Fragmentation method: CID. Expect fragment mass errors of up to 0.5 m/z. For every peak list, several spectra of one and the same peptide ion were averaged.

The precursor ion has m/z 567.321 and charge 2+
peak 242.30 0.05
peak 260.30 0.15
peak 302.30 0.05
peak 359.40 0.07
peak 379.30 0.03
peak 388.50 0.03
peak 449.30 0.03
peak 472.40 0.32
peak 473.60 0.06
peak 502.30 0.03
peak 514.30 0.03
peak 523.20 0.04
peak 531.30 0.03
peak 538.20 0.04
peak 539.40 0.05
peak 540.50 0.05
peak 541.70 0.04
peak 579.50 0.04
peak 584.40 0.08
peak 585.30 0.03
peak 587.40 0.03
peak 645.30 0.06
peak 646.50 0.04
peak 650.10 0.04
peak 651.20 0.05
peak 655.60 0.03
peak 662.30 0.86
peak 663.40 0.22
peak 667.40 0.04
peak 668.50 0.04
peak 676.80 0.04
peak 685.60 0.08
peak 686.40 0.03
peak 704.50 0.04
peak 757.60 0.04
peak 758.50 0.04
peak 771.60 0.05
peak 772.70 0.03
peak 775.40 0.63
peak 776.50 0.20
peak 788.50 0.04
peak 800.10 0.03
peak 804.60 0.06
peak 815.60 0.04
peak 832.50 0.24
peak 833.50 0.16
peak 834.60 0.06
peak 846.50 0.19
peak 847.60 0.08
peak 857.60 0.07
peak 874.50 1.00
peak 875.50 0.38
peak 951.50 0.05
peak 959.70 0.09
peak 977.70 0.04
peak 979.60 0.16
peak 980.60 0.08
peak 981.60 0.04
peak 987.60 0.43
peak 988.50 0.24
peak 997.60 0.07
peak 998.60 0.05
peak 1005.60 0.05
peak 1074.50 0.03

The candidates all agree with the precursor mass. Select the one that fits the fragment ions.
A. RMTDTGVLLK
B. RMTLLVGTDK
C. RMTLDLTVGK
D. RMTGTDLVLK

D, RMTGTDLVLK.

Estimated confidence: high
Peak assignments:
242.30 y2-H2O
260.30 y2 or a2
359.40 y3
472.40 y4
587.40 y5
645.30 b6-NH3
662.30 b6
663.40 b6 isotope
775.40 b7
776.50 b7 isotope
846.50 y8
847.60 y8 isotope
874.50 b8
875.50 b8 isotope
977.70 y9
987.60 b9
988.50 b9 isotope